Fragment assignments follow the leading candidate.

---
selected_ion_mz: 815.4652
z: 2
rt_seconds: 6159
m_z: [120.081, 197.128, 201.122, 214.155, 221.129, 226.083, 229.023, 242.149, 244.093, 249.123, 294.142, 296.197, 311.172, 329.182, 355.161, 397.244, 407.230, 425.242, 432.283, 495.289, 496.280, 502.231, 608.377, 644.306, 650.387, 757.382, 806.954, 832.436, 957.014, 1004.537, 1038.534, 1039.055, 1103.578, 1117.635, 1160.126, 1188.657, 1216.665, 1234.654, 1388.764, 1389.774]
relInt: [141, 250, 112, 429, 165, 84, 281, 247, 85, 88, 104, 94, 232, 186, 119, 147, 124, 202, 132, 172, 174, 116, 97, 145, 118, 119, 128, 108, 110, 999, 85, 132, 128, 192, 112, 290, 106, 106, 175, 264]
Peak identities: y4 = 432.283, y6 = 650.387, y9 = 1004.537, y10 = 1117.635, y11 = 1188.657, y13 = 1388.764, b2 = 242.149, b3 = 329.182, b3-H2O = 311.172, b4-NH3 = 425.242, b5-H2O = 495.289, b5-NH3 = 496.280, b6-H2O = 608.377, a2 = 214.155, parent-NH3++ = 806.954, internal LS = 201.122, internal PQE = 355.161, internal PQEF = 502.231, internal PQEFAA = 644.306, imm F = 120.081, y13 M+1 = 1389.774
Interpretation: QLSIALPQEFAALTK
ID confidence: firm, 99%
Mods: none
Precursor error: +1.3 ppm
Intensity explained: 66%
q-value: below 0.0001
Protein: Liprin-alpha-3 (PPFIA3, O75145)
Organism: Homo sapiens

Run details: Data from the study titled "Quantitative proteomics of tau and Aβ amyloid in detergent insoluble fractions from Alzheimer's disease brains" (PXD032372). Biological source: Homo sapiens. Sample details: material: frontal cortex; clinical group: Alzheimer's disease. Protease used: trypsin. Acquisition details: instrument Orbitrap Eclipse, fragmentation HCD.